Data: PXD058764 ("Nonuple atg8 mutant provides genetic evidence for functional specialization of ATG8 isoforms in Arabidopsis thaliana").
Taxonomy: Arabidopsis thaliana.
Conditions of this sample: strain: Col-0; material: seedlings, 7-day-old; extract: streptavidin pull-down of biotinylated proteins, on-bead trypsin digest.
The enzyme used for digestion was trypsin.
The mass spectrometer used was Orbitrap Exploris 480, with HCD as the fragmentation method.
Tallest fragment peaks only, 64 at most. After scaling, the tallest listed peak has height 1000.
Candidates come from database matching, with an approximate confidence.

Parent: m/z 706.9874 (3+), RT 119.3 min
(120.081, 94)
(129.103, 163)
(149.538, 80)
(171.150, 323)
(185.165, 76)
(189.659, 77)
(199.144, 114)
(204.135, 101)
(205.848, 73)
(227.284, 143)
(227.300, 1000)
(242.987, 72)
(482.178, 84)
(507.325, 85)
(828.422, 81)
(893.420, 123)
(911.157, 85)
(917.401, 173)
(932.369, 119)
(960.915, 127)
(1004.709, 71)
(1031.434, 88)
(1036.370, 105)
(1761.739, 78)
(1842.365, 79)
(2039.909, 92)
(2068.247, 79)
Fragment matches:
y2 204.135
y4 482.178
y8 932.369
y9 1031.434
y16^2 917.401
y17^2 960.915
b2 199.144
y1-H2O 129.103
a2 171.150
imm. F 120.081
Match: VVSPGEEFDKVFTAMC(+45.99)EGK
Chance of being right: 0.90
Modified residues: methylthio (MMTS) blocking on C16; Formula: C92H143N21O30S3; Calculated monoisotopic mass: 2117.9472 Da; Matched intensity: 37%; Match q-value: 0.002